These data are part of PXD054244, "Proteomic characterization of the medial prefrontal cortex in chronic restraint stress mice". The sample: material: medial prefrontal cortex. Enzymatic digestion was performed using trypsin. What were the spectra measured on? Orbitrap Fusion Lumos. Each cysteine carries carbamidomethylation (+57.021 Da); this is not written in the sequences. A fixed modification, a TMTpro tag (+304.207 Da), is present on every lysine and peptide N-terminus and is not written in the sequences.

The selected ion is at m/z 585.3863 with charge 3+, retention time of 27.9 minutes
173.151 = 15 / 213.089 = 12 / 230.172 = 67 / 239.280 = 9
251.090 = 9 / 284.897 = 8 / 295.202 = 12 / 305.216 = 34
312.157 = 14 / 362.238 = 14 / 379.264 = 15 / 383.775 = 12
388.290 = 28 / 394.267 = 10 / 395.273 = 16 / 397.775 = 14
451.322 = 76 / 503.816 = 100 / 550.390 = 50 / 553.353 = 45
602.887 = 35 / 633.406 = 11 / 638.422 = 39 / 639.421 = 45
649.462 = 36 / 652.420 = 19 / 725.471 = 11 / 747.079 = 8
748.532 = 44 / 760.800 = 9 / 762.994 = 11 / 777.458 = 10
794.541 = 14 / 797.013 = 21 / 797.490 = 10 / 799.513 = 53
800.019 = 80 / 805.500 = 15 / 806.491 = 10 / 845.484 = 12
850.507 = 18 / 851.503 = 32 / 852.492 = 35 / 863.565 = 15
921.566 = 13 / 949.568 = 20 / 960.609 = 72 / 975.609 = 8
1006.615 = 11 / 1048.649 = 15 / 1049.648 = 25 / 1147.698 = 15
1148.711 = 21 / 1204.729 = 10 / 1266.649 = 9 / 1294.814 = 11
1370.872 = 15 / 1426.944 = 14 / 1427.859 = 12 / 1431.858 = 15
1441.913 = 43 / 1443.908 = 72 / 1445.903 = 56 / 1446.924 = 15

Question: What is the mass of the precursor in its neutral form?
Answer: Computed: 1753.137 Da. Method: (m/z − 1.00728) × 3.

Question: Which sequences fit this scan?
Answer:
1) GKPDVVVK (0.99)

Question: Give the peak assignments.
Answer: b4(2+) at 503.816; y1 at 451.322; y6 at 960.609; y2 at 550.390; b5(2+) at 553.353; y4 at 748.532; y3 at 649.462; b6(2+) at 602.887; tag ion at 305.216; b7(2+) at 652.420; y5 at 863.565; b2 at 794.541; b1 at 362.238; b2(2+) at 397.775; PDV internal at 312.157; b4 at 1006.615

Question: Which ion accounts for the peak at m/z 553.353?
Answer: That peak, m/z 553.353, is b5(2+): the first 5 residues (GKPDV), charge 2+.

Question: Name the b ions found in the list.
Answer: b1, b2, b4, b5, b6 and b7.

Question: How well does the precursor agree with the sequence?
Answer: The m/z should be 585.3834 in theory, so the error is +5.0 ppm.